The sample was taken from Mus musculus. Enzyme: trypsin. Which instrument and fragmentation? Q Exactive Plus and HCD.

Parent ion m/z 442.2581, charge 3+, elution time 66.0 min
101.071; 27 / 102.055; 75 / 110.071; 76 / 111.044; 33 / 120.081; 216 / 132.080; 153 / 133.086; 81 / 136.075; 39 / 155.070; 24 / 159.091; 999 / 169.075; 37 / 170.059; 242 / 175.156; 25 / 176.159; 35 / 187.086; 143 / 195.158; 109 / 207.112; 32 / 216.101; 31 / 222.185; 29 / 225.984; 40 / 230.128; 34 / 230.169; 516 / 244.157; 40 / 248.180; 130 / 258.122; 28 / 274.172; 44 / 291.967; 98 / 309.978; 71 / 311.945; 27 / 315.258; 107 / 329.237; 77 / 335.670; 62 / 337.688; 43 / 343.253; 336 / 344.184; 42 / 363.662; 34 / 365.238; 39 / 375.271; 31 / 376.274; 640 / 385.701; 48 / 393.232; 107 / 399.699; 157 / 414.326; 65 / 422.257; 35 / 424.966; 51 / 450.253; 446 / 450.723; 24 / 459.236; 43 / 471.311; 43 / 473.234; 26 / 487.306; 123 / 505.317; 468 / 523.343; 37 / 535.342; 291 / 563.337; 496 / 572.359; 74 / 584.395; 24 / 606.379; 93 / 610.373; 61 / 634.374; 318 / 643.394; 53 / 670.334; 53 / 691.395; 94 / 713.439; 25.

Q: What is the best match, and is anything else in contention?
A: [TMT6plex]-YGLAWEK[TMT6plex] 99%

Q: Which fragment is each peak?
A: 376.27 (y1), 505.32 (y2), 691.40 (y3), 393.23 (b1), 450.25 (b2), 563.34 (b3), 634.37 (b4), 487.31 (y2-18), 244.16 (y2-18^2), 337.69 (y3-17^2), 365.24 (a1), 422.26 (a2), 535.34 (a3), 606.38 (a4), 230.13 (internal AW-28), 258.12 (internal AW), 102.06 (imm. E), 136.08 (imm. Y), 159.09 (imm. W), 230.17 (whole tag)

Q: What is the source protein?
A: Delta(14)-sterol reductase LBR (Lbr, Q3U9G9), residues 606 to 612; it is shared, with other genes numbering 1.

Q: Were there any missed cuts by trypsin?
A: No missed cleavages.